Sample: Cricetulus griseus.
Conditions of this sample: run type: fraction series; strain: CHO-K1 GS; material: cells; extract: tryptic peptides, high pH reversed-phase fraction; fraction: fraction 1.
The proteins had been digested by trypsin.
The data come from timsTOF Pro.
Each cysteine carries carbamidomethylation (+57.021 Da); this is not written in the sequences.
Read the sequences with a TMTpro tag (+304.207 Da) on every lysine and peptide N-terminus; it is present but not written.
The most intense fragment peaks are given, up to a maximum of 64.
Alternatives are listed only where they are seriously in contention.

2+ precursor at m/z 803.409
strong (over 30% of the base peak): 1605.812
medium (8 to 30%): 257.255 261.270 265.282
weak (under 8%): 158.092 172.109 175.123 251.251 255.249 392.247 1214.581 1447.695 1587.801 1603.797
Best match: SPGQQGDESIAGR (about even)
Neutral mass: 1604.803 Da
Peak labels:
1214.581 y12
392.247 b1
158.092 y1-NH3
1605.812 parent